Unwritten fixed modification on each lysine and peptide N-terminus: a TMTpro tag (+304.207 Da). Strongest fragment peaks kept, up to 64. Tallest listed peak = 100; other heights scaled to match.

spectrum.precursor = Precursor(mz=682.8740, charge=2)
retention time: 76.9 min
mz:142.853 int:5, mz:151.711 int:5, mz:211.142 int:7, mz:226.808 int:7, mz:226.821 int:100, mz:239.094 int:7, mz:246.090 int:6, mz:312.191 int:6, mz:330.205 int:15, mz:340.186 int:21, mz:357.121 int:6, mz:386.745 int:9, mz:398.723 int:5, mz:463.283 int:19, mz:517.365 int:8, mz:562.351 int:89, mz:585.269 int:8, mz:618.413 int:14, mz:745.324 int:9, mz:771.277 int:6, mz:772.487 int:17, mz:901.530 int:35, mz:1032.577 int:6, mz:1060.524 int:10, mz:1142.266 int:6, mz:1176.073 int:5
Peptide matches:
1. SAVPLEMNLS 0.98
Elemental formula: C53[13C]7H102N12[15N]2O19S
Calculated mass: 1363.7342 Da
Matched intensity: 45%
Cleavages seen: 5 of 9
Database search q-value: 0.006
Order not fixed by the main ion series: S1-A2, P4-L5, N8-S10
Annotated peaks: int. PLE = 340.19, b2 = 463.28, b3 = 562.35, int. PLEMN = 585.27, b5 = 772.49, b6 = 901.53, b7 = 1032.58

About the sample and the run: Proteins were cut into peptides with trypsin. Instrument used: Orbitrap Fusion Lumos.